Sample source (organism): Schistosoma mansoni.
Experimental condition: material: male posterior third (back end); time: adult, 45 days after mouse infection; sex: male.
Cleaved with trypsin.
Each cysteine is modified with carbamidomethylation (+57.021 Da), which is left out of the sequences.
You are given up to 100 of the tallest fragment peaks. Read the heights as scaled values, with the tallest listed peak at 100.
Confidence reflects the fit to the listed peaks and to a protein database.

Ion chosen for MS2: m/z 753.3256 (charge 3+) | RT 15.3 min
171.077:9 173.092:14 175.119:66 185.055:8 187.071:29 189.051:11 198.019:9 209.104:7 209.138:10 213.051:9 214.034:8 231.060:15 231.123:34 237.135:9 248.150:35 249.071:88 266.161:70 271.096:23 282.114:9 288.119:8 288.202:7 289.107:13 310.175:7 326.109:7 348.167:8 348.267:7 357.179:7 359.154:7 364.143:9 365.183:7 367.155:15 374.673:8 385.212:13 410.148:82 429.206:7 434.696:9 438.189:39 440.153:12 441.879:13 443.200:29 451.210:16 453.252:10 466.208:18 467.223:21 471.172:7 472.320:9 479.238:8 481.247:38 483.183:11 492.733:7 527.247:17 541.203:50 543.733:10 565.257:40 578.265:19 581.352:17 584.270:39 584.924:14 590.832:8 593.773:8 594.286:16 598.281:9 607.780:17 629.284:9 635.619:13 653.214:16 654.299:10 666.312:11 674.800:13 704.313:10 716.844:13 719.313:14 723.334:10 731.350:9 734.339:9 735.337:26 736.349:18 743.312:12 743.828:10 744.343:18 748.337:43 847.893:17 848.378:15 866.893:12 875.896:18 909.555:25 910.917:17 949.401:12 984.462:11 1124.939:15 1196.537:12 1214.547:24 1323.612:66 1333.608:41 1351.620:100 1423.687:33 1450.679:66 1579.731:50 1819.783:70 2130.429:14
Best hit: HKHTEDHVETHVENGSTADD
Confidence: very high, 99%
Modified residues: none | Chemical formula: C91H136N30O38 | Intensity explained: 38% | Cleavages seen: 10 of 19 | Precursor neutral mass: 2256.955 Da
Peak assignments:
- 231.060: y2-H2O
- 248.150: b2-H2O
- 249.071: y2
- 266.161: b2
- 288.119: int. TAD
- 374.673: b6 2+
- 385.212: b3-H2O
- 443.200: b7 2+
- 467.223: int. HVET
- 483.183: int. HTED
- 492.733: b8 2+
- 607.780: b10 2+
- 716.844: b12-H2O 2+
- 748.337: b6
- 866.893: b15-H2O 2+
- 875.896: b15 2+
- 984.462: b8
- 1196.537: b10-H2O
- 1214.547: b10
- 1323.612: a11
- 1333.608: b11-H2O
- 1351.620: b11
- 1450.679: b12
- 1579.731: b13